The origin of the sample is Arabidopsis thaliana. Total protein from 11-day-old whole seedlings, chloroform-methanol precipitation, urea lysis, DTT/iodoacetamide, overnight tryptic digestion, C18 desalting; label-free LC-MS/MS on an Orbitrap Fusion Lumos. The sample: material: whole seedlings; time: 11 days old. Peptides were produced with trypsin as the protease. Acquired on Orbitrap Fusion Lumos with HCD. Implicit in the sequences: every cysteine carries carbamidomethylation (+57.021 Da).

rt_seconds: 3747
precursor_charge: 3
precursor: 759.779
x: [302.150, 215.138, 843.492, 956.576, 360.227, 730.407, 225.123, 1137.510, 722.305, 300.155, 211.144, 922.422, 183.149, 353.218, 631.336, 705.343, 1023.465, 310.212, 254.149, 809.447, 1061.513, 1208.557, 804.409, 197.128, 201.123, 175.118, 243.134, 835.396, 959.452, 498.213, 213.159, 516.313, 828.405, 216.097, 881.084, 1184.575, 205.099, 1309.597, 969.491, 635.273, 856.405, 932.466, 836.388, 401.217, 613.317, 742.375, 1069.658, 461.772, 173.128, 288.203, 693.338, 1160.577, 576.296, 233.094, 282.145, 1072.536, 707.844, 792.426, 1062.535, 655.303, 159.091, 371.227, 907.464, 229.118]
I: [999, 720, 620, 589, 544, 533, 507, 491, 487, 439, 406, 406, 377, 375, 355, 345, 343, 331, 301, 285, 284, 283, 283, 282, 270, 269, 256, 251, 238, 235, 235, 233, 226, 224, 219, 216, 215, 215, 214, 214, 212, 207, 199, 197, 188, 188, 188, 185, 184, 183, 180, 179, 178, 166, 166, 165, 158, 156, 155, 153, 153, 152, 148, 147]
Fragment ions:
y7	843.492
y8	956.576
y6	730.407
b2-NH3	225.123
y5	631.336
int(PVI)	310.212
int(GPV)	254.149
b8	809.447
y1	175.118
y4	516.313
y9	1069.658
y2	288.203
b8-NH3	792.426
int(VIAS)	371.227
Peptide call: QLINSGPVIASQLLLVDEVIR, 90%
Modifications: none
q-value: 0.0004
Observed mass: 2276.315 Da
Probably mixed in: ELGVPIVMHDYLTGGFTANTSLSHYCR, 4+, precursor 760.37. Ions: b2 243.134, b3 300.155, y3 498.213, y4 635.273, y5 722.305, y7 922.422, y8 1023.465, y9 1137.510, y11 1309.597